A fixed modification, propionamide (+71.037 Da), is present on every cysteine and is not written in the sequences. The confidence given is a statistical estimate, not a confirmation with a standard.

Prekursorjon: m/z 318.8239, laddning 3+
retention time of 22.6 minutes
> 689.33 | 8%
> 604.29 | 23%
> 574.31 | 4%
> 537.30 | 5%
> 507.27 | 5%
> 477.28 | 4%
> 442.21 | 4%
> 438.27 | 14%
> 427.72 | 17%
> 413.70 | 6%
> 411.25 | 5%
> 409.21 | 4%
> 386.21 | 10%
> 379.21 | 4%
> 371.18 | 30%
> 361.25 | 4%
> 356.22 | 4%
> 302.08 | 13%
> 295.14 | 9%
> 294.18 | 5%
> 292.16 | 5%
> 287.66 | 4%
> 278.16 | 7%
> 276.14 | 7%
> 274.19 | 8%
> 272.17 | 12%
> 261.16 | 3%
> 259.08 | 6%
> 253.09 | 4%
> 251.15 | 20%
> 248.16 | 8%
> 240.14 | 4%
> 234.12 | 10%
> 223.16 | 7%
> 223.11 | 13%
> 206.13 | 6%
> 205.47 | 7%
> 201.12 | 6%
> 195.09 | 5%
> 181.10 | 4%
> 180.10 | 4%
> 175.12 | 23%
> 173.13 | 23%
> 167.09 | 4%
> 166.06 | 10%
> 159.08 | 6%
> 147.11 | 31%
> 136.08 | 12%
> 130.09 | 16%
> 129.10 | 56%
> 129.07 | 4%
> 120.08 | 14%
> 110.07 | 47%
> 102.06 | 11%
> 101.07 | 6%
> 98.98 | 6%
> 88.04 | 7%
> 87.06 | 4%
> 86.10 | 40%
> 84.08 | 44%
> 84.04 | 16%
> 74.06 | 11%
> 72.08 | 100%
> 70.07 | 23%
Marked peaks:
m/z 72.08: imm(V)
m/z 110.07: imm(H)
m/z 175.12: y1
m/z 136.08: imm(Y)
m/z 295.14: y7(3+)
m/z 689.33: y5
m/z 274.19: y2
m/z 276.14: y6(3+)
m/z 88.04: imm(D)
m/z 413.70: y6(2+)
m/z 206.13: y3(2+)
m/z 101.07: a2
m/z 411.25: y3
m/z 574.31: y4
m/z 129.07: b2
m/z 287.66: y4(2+)
m/z 442.21: y7(2+)
Best match: AGHDYHVR (0.99)
PTMs: none
Matched intensity: 31%
Bond coverage: 7 of 7
Protein: Zinc finger protein 512B (ZNF512B, Q96KM6)
Organism: Homo sapiens
Observed mass: 953.450 Da

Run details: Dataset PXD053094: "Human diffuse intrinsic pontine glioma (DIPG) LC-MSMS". Sample organism: Homo sapiens. Conditions of this sample: material: anti-Flag immunoprecipitate from whole-cell lysate; extract: Flag affinity pull-down, SDS-PAGE gel bands. Protein cleavage by trypsin. Instrument used: Q Exactive HF. Fragmentation used: HCD.